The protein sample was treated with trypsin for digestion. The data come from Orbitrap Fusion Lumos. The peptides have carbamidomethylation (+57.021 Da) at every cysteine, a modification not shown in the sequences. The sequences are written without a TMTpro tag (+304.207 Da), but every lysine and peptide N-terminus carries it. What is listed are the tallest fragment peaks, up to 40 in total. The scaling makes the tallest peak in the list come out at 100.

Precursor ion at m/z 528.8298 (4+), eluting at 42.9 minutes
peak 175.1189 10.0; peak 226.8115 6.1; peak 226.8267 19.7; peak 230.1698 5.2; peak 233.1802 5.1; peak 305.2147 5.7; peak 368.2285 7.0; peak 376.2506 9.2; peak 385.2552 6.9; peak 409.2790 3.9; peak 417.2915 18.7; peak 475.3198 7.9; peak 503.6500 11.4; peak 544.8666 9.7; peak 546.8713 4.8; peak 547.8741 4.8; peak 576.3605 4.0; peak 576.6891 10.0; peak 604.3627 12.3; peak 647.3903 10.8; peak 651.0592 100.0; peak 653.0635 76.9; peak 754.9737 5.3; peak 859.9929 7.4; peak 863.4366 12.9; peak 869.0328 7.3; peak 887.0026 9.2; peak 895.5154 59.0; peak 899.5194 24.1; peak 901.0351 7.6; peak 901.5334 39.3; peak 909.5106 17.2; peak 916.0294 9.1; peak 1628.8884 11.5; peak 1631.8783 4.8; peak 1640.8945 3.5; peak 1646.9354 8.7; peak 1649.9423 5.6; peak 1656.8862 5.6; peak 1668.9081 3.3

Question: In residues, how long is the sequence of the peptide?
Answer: Peptide length = 11 residues.

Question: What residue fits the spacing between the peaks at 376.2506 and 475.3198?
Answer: Observed difference: 99.0692. Matching residue: valine (V). Residue mass: 99.0684.

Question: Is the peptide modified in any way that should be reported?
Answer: None to report.

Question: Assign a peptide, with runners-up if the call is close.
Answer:
1. AVESGDKKPLR (prob. 99%)

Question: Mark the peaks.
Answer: 175.12 is y1, 305.21 is tag ion, 368.23 is y3-NH3, 376.25 is b1, 385.26 is y3, 409.28 is y4++, 417.29 is y5+++, 475.32 is b2, 503.65 is y8+++, 576.36 is a3, 576.69 is b8+++, 604.36 is b3, 754.97 is y8++, 863.44 is b6, 869.03 is y10++

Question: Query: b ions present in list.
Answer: b1, b2, b3, b6 and b8.